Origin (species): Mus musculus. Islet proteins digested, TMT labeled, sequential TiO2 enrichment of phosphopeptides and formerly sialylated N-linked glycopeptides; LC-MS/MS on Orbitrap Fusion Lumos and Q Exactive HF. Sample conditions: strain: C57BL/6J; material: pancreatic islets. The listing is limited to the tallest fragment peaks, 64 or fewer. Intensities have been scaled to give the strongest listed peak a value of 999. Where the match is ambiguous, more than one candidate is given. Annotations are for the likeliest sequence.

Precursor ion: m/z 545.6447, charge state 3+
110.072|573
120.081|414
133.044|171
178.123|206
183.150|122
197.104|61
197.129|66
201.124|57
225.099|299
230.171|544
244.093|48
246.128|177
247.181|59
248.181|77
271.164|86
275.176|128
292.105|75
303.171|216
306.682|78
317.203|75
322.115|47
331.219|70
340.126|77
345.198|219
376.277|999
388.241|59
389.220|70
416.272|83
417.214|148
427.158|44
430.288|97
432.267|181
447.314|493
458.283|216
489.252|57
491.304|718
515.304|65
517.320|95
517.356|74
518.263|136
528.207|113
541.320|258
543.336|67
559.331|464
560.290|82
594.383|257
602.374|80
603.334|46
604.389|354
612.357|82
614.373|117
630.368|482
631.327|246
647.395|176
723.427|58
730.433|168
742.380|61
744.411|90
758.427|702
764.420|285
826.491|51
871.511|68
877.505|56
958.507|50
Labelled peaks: {"immonium C(cam)": 133.044, "whole tag": 230.171, "a1": 317.203, "b1": 345.198, "y1": 376.277, "a2": 430.288, "b2": 458.283, "y2": 491.304, "b3-H2O": 541.320, "b3": 559.331, "a4": 602.374, "y3": 604.389, "b4-H2O": 612.357, "b4": 630.368, "a5": 730.433, "b5": 758.427, "y4": 764.420, "b6": 871.511, "y5": 877.505}
Best hit: [+229.1629]-N[+0.9840]ITAQIC[+57.0215]IDK[+229.1629] (99%)
Modifications: a TMT 6/10/11-plex tag on the N-terminus, deamidation on N1, carbamidomethylation on C7 and a TMT 6/10/11-plex tag on K10; Cleavages seen: 9 of 9; From protein: Collagen alpha-1(VI) chain (Col6a1, Q04857); Taxon: Mus musculus; Measured neutral mass: 1633.912 Da; Order taken from the database: none